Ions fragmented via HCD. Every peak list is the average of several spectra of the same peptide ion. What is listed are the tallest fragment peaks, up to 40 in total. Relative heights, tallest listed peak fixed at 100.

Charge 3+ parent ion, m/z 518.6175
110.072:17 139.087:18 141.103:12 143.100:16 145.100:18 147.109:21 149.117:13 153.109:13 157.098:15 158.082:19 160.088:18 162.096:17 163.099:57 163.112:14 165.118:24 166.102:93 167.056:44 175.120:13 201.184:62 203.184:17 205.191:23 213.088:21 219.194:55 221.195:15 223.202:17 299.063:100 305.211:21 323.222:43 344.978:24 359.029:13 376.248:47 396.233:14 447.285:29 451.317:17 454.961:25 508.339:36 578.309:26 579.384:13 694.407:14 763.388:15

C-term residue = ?
Lysine (K)

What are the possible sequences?
(itraq8)-ASDQGPN(deam)AGK(itraq8), probability 99%

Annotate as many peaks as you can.
451.317 is y_1 +K(itraq8); 508.339 is y_2 +G; 579.384 is y_3 +A; 694.407 is y_4 +N(deam); 396.233 is y_5^2 +P; 376.248 is b_1 +(itraq8)-A; 578.309 is b_3 +SD; 763.388 is b_5 +QG; 305.211 is whole tag

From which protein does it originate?
Oligopeptidase A (prlC, P27298), residues 243 to 252.

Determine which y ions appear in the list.
y1, y2, y3, y4 and y5.

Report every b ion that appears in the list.
b1, b3 and b5.